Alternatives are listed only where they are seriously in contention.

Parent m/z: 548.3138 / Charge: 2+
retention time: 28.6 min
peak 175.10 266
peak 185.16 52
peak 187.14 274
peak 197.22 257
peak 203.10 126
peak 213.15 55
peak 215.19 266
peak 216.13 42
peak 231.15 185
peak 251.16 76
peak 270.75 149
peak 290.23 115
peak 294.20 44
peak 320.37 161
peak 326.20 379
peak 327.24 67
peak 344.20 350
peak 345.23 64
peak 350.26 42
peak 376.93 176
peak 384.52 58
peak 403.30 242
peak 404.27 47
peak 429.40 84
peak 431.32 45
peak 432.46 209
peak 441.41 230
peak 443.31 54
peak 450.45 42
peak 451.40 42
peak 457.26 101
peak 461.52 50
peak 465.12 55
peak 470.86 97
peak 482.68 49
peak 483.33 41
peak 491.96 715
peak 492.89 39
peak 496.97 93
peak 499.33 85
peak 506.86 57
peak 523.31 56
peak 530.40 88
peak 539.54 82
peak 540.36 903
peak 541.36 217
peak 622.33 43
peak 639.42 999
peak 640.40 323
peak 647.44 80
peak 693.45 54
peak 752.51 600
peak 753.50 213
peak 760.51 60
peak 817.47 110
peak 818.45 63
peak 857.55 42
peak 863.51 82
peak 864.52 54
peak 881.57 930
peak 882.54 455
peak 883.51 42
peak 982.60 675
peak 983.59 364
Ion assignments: y_1 +R 175.10 | y_2 +D 290.23 | y_3 +I 403.30 | y_4 +H 540.36 | y_4 2+ 270.75 | y_5 +V 639.42 | y_5 2+ 320.37 | y_6 +I 752.51 | y_6 2+ 376.93 | y_7 +E 881.57 | y_7 2+ 441.41 | y_8 +T 982.60 | y_8 2+ 491.96 | b_2 +IT 215.19 | b_3 +E 344.20 | b_4 +I 457.26 | b_6 +VH 693.45 | y_4-NH3 523.31 | y_5-NH3 622.33 | y_7-H2O 863.51 | y_7-H2O 2+ 432.46 | b_2-H2O 197.22 | b_3-H2O 326.20 | a_2 187.14 | parent-H2O 2+ 539.54 | y_3 13C 404.27 | y_4 13C 541.36 | y_5 13C 640.40 | y_6 13C 753.50 | y_7 13C 882.54 | y_8 13C 983.59
Best match: ITEIVHIDR (firm)
Modified residues: none; Molecular formula: C48H82N14O15; Error: +4.2 ppm; Intensity explained: 82%; Bond coverage: 8 of 8; Residues the ladder does not order: none

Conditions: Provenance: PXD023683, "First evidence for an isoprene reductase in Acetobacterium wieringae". Conditions of this sample: organism: enrichment culture (Acetobacterium wieringae and Comamonas sp.); material: cells; medium: H2/bicarbonate minimal medium; treatment: no isoprene; time: 10 days. Proteolysis was carried out with trypsin. MS instrument: Orbitrap Fusion Lumos | fragmentation: HCD. MS2 resolution: low (0.5 m/z tolerance).